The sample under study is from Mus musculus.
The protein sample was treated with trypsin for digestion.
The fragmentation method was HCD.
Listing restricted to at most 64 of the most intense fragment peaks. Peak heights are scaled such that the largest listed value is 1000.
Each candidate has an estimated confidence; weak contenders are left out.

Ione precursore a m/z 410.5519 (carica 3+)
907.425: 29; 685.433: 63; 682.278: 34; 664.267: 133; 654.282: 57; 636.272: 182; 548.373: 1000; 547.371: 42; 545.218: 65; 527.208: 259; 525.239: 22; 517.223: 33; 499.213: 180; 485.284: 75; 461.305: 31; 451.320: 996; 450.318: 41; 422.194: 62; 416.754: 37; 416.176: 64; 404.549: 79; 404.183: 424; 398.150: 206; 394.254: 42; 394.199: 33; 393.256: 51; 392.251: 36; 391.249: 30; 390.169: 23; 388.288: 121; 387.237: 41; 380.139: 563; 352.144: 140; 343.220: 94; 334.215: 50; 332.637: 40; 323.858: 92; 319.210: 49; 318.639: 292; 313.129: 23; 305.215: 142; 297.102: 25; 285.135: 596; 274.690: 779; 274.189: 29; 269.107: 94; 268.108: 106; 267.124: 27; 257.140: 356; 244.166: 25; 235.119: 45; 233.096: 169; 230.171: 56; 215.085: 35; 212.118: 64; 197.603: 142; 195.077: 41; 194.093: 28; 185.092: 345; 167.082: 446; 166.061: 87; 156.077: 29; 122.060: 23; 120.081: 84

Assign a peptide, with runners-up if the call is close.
{"EMHFHPK[+304.2071]": "secure, 98%"}

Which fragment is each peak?
548.373 -> y2; 451.320 -> y1; 274.690 -> y2++; 285.135 -> int. HF; 380.139 -> b3-H2O; 257.140 -> int. HF-CO; 527.208 -> b4-H2O; 398.150 -> b3; 233.096 -> a2; 305.215 -> cleaved tag; 664.267 -> b5-H2O; 269.107 -> int. MH; 343.220 -> y3++; 323.858 -> y5+++; 120.081 -> immonium F; 404.549 -> prec-H2O+++; 485.284 -> y5++; 545.218 -> b4; 416.176 -> int. MHF; 685.433 -> y3; 422.194 -> int. HFH; 654.282 -> a5; 235.119 -> int. HP; 332.637 -> b5-H2O++; 416.754 -> y4++; 682.278 -> b5; 517.223 -> a4; 390.169 -> b6++